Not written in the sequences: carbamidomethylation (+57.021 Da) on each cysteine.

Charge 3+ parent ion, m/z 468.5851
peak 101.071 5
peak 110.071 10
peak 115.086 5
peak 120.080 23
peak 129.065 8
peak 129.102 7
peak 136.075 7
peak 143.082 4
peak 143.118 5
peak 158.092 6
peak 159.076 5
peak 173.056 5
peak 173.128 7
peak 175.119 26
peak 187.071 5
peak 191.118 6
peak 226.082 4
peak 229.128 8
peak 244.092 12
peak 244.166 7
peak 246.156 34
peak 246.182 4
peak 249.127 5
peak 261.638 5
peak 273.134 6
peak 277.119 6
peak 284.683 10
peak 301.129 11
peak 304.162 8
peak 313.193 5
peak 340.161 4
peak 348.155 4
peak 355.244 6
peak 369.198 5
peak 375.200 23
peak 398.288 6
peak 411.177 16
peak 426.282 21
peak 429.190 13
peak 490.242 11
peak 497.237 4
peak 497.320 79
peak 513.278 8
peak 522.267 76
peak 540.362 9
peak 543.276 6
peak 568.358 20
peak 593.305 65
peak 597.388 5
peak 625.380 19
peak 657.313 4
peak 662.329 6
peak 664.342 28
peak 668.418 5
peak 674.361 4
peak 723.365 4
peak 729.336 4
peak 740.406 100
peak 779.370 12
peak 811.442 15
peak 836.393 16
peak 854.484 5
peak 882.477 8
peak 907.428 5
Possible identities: {"RVVAAAGDAAFEAR": 0.99}
PTMs: none
Formula: C60H98N20O19
Explained intensity: 79%
Backbone bonds with an ion: 11 of 13
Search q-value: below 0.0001
Observed mass: 1402.733 Da
Residues the ladder does not order: R1-V3
Fragment annotation: 101.071 (AG-CO internal); 115.086 (AA-CO internal); 120.080 (b2-NH3²⁺); 129.065 (AG internal); 143.082 (AA internal); 158.092 (y1-NH3); 159.076 (DA-CO internal); 173.056 (GD internal); 175.119 (y1); 187.071 (DA internal); 229.128 (y2-NH3); 244.092 (AGD internal); 246.156 (y2); 261.638 (y4²⁺); 277.119 (FE internal); 284.683 (b6²⁺); 313.193 (b7²⁺); 348.155 (AFE internal); 355.244 (b3); 375.200 (y3); 398.288 (a4); 426.282 (b4); 497.320 (b5); 522.267 (y4); 540.362 (a6); 568.358 (b6); 593.305 (y5); 597.388 (a7); 625.380 (b7); 664.342 (y6); 740.406 (b8); 779.370 (y7); 811.442 (b9); 836.393 (y8); 854.484 (a10); 882.477 (b10); 907.428 (y9)

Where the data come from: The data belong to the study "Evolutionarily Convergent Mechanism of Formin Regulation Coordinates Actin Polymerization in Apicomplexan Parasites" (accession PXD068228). Material from Toxoplasma gondii ME49 was analysed. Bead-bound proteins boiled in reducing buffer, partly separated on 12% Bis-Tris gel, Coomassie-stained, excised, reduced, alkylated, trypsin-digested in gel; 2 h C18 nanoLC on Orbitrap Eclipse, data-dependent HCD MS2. The sample: strain: ME49; extract: in-gel tryptic digest. Cleavage enzyme: trypsin. The instrument in this experiment was Orbitrap Eclipse.